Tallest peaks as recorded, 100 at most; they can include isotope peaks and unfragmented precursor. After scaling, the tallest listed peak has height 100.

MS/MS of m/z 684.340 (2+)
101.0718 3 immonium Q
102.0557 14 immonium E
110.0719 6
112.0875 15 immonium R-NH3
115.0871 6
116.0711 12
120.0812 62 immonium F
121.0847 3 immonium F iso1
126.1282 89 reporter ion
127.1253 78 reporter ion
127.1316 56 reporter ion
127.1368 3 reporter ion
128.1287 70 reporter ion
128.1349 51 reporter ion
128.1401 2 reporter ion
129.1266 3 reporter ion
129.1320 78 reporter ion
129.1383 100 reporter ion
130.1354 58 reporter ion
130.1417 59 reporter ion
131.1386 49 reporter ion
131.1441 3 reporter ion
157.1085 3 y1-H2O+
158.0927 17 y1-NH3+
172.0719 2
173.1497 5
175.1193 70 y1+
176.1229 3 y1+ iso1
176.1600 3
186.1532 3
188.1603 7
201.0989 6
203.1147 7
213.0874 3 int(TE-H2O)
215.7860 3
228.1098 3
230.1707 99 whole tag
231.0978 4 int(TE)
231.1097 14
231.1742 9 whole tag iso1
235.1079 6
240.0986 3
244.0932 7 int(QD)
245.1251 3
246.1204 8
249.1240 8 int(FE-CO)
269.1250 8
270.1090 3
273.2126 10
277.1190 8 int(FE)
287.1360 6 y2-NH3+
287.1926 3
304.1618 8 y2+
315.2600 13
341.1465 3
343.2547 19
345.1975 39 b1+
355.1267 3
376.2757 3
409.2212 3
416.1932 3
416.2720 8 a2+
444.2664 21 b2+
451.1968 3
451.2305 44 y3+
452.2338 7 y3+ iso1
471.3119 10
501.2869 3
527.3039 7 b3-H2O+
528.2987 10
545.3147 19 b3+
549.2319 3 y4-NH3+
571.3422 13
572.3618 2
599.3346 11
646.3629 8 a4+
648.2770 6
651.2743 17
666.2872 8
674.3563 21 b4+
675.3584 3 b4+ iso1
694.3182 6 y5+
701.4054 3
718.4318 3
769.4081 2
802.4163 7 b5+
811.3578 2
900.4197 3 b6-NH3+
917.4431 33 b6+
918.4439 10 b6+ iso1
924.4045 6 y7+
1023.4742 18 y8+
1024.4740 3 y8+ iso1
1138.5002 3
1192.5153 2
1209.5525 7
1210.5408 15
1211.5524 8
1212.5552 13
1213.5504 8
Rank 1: [TMT6plex]-DVTEQDFER
Confidence: 99%
Not ruled out: n/a
PTMs: a TMT 6/10/11-plex tag on the N-terminus
Chemical formula: C55[13C]4H91N14[15N]O22
Calculated monoisotopic mass: 1366.6568 Da
Protein: Collagen alpha-6(VI) chain (Col6a6, Q8C6K9)
Organism: Mus musculus
Order not fixed by the main ion series: none

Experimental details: This sample is of Mus musculus origin. Recorded for this sample: material: skeletal muscle. Enzymatic digestion was performed using trypsin. Analysis was carried out on Q Exactive HF.